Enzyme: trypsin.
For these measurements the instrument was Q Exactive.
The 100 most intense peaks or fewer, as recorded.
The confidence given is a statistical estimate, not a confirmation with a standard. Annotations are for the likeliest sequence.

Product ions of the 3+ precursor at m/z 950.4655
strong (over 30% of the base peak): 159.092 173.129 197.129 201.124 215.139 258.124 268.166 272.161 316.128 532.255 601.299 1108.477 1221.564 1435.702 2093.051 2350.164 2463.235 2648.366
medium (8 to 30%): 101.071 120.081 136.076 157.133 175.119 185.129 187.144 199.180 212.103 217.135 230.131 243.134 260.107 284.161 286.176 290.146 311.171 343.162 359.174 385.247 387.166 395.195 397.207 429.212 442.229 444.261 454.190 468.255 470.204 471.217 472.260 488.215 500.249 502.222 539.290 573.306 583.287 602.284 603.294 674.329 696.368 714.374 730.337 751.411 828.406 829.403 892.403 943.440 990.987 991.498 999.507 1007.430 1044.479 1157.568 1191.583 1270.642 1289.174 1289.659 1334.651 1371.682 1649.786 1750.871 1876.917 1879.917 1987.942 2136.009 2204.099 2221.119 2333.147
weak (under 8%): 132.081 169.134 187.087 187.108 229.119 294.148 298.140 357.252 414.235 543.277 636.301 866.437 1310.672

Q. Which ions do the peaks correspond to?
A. y2+ +M(+15.99)K 294.148; y3+ +T 395.195; y4+ +H 532.255; y5+ +A 603.294; y6+ +A 674.329; y8+ +SM 892.403; y9+ +D 1007.430; y10+ +T 1108.477; y11+ +I 1221.564; y12+ +L 1334.651; y13+ +T 1435.702; y15+ +DV 1649.786; y18+ +GGI 1876.917; y20+ +MQ 2136.009; b2+ +LT 215.139; b3+ +A 286.176; b4+ +W 472.260; b5+ +E 601.299; b6+ +L 714.374; y4-CH4SO+ 468.255; y8-CH4SO+ 828.406; y10-CH4SO+ 1044.479; y11-CH4SO+ 1157.568; y11-H2O++ 602.284; y12-CH4SO+ 1270.642; y19-NH3+ 1987.942; b2-H2O+ 197.129; b3-H2O+ 268.166; b5-H2O+ 583.287; b6-H2O+ 696.368; a2+ 187.144; a4+ 444.261; a5+ 573.306; internal GGID 343.162; internal TAW 359.174; internal AWE 387.166; internal WEL 429.212; internal TAWE 488.215; internal AWEL 500.249; imm(Q) 101.071; imm(W) 159.092

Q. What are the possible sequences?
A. LTAWELMQGGIDVTLITDSMAAHTM(+15.99)K, 0.99

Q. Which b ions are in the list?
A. b2, b3, b4, b5 and b6.

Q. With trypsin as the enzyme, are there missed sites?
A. None present.